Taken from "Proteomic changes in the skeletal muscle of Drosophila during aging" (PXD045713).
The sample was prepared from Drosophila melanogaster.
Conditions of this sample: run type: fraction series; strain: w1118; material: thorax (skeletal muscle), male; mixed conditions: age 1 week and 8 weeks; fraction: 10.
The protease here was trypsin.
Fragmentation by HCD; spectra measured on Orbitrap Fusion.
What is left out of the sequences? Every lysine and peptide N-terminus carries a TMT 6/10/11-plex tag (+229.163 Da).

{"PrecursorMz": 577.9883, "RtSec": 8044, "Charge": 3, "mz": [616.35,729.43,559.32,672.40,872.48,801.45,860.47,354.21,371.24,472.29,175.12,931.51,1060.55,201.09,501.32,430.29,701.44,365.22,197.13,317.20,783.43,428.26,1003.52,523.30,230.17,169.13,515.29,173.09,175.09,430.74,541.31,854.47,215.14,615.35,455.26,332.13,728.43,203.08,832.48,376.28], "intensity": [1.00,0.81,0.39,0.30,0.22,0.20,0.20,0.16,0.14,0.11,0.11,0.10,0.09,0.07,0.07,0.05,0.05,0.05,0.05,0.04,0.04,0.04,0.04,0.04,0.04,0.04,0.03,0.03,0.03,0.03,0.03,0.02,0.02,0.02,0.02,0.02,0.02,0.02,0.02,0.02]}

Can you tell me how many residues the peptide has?
Its length is 14 residues.

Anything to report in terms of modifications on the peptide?
No, there is none to report.

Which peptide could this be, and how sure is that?
SLADLMAELSTPVR
Match probability: 0.99

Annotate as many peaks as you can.
int PV-CO 169.13; int AE-CO 173.09; int MA-CO 175.09; y(1) 175.12; int PV 197.13; int AE 201.09; int MA 203.08; cleaved tag 230.17; b(1) 317.20; int MAE 332.13; y(3)-NH3 354.21; y(3) 371.24; b(2) 430.29; y(4)-NH3 455.26; y(4) 472.29; b(3) 501.32; y(5)-H2O 541.31; y(5) 559.32; b(4) 616.35; y(6) 672.40; a(5) 701.44; b(5) 729.43; y(7)-H2O 783.43; y(7) 801.45; a(6) 832.48; y(8)-H2O 854.47; b(6) 860.47; y(8) 872.48; b(7) 931.51; y(9) 1003.52; b(8) 1060.55

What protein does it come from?
Autophagy protein 5 (Atg5, Q9W3R7), residues 215 to 228.